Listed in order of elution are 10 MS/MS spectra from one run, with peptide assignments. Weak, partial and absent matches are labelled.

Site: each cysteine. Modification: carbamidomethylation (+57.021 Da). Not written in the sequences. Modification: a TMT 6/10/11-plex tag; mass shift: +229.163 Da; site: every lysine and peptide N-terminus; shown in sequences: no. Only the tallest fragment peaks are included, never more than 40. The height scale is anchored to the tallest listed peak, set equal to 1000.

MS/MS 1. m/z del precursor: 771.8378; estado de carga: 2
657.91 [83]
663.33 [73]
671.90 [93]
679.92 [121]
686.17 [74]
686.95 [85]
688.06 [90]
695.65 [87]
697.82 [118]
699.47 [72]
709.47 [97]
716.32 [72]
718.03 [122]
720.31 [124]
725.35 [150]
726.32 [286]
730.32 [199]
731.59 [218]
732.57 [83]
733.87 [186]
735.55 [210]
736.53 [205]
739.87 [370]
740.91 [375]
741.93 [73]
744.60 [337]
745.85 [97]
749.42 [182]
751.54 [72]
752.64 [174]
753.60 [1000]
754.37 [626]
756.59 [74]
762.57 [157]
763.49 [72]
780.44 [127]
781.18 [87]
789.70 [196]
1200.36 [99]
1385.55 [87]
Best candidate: INCEQCSSCR
Reliability: 0.60
Also possible: anything else (prob. 0.40)
Interpreted peaks:
1200.36  y9

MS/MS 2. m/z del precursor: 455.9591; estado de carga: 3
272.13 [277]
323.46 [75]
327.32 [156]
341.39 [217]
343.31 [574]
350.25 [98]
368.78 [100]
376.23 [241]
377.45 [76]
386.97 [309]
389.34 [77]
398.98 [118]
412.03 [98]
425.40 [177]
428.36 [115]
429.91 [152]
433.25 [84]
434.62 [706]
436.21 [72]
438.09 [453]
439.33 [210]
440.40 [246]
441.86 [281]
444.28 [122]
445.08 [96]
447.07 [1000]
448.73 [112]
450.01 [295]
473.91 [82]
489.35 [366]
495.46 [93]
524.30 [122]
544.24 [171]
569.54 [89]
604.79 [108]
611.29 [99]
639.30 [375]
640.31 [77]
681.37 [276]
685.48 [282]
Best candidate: SQVHPVLK
Reliability: 0.80
Also possible: anything else (prob. 0.20)
Interpreted peaks:
376.23  y1
489.35  y2
685.48  y4
343.31  y4++
412.03  y5++
544.24  b3
681.37  b4
341.39  b4++
450.01  precursor-H2O+++

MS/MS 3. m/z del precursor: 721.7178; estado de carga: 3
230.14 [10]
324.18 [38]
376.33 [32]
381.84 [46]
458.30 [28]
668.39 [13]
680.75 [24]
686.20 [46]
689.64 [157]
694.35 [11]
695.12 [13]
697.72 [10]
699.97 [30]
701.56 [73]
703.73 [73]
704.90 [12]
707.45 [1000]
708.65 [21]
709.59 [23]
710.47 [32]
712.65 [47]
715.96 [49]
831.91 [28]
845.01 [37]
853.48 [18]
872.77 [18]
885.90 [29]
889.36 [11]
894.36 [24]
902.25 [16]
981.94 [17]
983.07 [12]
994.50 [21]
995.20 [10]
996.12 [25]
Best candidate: no reliable match

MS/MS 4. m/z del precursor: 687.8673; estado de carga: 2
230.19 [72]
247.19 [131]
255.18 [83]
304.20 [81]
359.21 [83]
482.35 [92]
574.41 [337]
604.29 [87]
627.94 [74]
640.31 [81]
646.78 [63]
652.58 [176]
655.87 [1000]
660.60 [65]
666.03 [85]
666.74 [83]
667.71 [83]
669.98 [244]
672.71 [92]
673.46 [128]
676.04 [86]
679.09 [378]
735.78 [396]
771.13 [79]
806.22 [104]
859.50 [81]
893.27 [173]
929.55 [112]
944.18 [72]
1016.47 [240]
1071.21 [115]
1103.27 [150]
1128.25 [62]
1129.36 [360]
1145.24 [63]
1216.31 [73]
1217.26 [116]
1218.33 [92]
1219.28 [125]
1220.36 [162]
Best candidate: ESSAMASPLPR
Reliability: 0.99
Protein's organism: Homo sapiens
Interpreted peaks:
482.35  y4
640.31  y6
929.55  y9
1016.47  y10
359.21  b1
604.29  b4
806.22  b6
893.27  b7
255.18  y2-NH3
679.09  precursor-H2O++

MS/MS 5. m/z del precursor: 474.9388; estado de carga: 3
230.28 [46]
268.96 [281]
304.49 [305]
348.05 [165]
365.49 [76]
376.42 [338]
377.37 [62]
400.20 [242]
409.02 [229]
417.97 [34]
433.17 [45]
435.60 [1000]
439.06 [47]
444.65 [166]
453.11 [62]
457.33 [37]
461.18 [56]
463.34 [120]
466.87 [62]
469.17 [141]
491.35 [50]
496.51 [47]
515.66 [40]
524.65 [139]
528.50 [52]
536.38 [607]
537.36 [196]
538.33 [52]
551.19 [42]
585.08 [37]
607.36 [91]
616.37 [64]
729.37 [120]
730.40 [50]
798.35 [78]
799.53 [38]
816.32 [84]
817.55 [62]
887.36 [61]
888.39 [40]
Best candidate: GLTDLSACK
Reliability: 0.99
Protein's organism: Homo sapiens
Interpreted peaks:
376.42  y1
536.38  y2
268.96  y2++
607.36  y3
304.49  y3++
348.05  y4++
400.20  b2
616.37  b4
729.37  b5
365.49  b5++
816.32  b6
409.02  b6++
887.36  b7
444.65  b7++
524.65  b8++
435.60  b7-H2O++
469.17  precursor-H2O+++
377.37  y1 13C
537.36  y2 13C
730.40  b5 13C
888.39  b7 13C

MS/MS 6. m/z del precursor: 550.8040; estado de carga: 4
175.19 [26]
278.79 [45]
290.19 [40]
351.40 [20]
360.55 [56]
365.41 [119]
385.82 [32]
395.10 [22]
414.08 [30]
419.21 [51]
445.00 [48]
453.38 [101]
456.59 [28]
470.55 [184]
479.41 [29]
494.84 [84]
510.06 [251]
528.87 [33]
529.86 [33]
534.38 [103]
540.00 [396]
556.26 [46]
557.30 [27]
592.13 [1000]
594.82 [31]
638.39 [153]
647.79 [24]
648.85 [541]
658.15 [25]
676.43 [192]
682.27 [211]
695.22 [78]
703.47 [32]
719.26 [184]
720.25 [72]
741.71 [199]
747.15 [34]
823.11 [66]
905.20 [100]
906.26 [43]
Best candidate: AKAPIQDIWYHEDR
Reliability: 0.99
Protein's organism: Homo sapiens
Interpreted peaks:
175.19  y1
290.19  y2
419.21  y3
556.26  y4
278.79  y4++
719.26  y5
905.20  y6
453.38  y6++
510.06  y7++
365.41  b3++
470.55  b5++
534.38  b6++
592.13  b7++
648.85  b8++
741.71  b9++
823.11  b10++
676.43  b13+++
720.25  y5 13C
906.26  y6 13C

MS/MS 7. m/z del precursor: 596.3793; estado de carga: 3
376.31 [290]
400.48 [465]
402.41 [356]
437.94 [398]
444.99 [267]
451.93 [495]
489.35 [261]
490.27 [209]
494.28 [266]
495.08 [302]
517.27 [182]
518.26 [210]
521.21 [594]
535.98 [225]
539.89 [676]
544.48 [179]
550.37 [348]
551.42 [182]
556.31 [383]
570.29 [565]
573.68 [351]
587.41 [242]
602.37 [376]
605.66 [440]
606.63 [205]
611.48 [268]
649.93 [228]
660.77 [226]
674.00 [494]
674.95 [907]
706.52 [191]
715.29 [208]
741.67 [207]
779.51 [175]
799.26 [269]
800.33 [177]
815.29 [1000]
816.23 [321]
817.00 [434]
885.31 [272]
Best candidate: ESKVPADLLK
Reliability: 0.99
Protein's organism: Homo sapiens
Interpreted peaks:
376.31  y1
489.35  y2
602.37  y3
715.29  y9++
402.41  b3++
451.93  b4++
535.98  b6++
649.93  b8++

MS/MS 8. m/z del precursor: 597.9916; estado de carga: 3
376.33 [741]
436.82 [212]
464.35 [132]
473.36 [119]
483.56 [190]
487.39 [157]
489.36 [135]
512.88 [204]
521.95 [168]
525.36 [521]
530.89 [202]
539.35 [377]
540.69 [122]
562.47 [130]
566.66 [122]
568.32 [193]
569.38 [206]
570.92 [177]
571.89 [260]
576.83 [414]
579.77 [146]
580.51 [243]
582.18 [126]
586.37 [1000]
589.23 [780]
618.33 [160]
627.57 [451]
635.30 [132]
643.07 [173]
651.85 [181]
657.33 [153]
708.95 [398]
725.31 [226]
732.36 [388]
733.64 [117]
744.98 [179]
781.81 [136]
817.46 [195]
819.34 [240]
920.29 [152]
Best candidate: IEFISTM(+15.99)EGYK
Reliability: 0.99
Protein's organism: Homo sapiens
Interpreted peaks:
376.33  y1
539.35  y2
436.82  y5++
487.39  y6++
530.89  y7++
732.36  b4
819.34  b5
920.29  b6
627.57  b9++
708.95  b10++
525.36  b7-H2O++
725.31  y4 or y10++

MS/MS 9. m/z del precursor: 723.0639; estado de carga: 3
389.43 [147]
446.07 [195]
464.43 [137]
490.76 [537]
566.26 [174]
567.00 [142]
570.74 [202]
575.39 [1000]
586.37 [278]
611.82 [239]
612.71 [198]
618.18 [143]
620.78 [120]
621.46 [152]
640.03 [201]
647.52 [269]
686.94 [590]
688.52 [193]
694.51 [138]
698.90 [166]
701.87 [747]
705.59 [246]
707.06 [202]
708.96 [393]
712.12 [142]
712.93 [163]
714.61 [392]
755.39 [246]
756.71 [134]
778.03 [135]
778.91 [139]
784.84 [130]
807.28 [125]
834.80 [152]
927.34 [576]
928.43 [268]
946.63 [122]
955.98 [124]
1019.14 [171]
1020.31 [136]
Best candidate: VDHLTLACTPGSSPTLLR
Reliability: 0.90
Protein's organism: Homo sapiens
Interpreted peaks:
927.34  y9
464.43  y9++
686.94  y13++
575.39  y16+++
694.51  b4
490.76  b7++
620.78  b9++
755.39  y7-H2O
784.84  b13++ or y15-H2O++
928.43  y9 13C

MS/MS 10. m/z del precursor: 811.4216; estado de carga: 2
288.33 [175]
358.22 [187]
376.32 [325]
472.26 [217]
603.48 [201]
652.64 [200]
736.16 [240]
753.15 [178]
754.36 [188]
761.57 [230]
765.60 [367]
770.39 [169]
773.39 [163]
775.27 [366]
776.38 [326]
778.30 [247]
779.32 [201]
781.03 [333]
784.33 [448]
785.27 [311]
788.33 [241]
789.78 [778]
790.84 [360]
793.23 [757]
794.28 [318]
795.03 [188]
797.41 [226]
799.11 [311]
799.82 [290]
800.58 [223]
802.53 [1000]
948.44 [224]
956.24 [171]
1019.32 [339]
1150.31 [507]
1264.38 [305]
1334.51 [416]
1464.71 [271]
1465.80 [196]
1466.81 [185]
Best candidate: QNPTMFAWEIR
Reliability: 0.98
Interpreted peaks:
288.33  y2
1150.31  y9
1264.38  y10
358.22  b1
472.26  b2
948.44  b6
1019.32  b7
1334.51  b9
802.53  precursor-H2O++

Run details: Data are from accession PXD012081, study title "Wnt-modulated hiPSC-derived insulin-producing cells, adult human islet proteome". Sample origin: Homo sapiens. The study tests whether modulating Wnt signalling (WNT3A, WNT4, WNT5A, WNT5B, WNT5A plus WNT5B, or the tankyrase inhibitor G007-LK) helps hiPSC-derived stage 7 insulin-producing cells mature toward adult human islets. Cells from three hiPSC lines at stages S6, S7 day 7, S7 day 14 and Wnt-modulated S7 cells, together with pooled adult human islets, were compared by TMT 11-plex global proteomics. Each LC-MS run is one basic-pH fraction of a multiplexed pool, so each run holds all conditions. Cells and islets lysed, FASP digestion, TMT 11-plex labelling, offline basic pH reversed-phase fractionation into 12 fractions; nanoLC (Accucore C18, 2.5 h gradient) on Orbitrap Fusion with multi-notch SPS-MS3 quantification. Experimental condition: run type: fraction series; material: hiPSC-derived pancreatic endocrine cells and adult pancreatic islets (mixed in TMT pool); extract: basic pH reversed-phase peptide fraction. Peptides were generated by digestion with trypsin. Instrument = Orbitrap Fusion; fragmentation = CID. Fragments were measured at unit resolution, so match them within 0.5 m/z.